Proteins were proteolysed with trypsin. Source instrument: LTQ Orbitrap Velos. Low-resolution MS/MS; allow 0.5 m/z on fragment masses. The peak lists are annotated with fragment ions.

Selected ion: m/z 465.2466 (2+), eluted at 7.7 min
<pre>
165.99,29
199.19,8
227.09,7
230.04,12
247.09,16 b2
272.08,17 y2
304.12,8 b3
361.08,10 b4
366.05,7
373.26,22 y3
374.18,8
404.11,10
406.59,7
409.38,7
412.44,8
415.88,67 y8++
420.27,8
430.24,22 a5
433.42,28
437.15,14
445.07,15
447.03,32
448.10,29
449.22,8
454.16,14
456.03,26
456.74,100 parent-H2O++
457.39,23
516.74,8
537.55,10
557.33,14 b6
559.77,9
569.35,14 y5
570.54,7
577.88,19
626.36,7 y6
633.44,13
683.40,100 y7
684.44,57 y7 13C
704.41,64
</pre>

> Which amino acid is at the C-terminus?
R (arginine).

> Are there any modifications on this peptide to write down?
Yes. Reportable: oxidation on M2.

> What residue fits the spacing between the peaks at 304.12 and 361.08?
Gap of 56.96 observed, consistent with residue mass 57.02 for glycine (G).

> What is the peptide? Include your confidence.
VM[Oxidation]GGPVTPR
P(correct): 0.99

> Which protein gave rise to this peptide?
Rhodopsin-sensitive cGMP 3',5'-cyclic phosphodiesterase subunit gamma (Pde6g, A6HLC9), residues 16 to 24.

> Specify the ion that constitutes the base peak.
m/z 456.74 corresponds to parent-H2O++, i.e. the whole peptide after loss of water.

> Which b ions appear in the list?
b2, b3, b4 and b6.

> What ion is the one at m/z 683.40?
m/z 683.40: y7, the last 7 residues (GGPVTPR), charge 1+.